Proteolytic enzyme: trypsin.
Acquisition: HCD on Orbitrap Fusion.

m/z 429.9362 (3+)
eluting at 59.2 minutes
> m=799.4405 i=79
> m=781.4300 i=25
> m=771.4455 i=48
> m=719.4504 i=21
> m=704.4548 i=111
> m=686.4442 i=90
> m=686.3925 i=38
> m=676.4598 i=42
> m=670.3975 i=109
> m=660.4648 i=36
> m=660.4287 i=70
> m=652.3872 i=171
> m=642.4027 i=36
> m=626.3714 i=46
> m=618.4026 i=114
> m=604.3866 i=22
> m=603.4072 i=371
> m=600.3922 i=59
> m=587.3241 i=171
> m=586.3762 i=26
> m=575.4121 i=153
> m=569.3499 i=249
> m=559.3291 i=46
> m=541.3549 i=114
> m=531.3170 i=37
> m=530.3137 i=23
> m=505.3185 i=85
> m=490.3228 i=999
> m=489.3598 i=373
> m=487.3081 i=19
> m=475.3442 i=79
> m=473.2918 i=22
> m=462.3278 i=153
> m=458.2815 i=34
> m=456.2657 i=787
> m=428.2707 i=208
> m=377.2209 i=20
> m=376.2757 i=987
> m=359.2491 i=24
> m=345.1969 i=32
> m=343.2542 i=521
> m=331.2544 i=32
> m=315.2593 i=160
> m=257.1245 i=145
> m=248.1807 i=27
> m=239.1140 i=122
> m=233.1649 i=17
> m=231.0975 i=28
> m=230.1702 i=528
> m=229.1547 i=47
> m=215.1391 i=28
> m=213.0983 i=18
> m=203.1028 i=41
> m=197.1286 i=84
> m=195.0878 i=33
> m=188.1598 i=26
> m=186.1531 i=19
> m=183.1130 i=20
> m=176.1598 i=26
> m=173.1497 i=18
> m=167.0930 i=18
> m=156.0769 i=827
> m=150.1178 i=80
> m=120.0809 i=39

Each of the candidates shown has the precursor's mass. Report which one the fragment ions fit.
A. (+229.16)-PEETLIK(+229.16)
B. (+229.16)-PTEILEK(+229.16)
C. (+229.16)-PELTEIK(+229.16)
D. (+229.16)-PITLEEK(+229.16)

Pick C, (+229.16)-PELTEIK(+229.16).

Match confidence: high, 99%
Annotation: 376.2757 -> y1+ +K(+229.16); 489.3598 -> y2+ +I; 618.4026 -> y3+ +E; 719.4504 -> y4+ +T; 456.2657 -> b2+ +(+229.16)-PE; 569.3499 -> b3+ +L; 670.3975 -> b4+ +T; 799.4405 -> b5+ +E; 359.2491 -> y1-NH3+; 600.3922 -> y3-H2O+; 652.3872 -> b4-H2O+; 781.4300 -> b5-H2O+; 428.2707 -> a2+; 541.3549 -> a3+; 642.4027 -> a4+; 771.4455 -> a5+; 230.1702 -> intact tag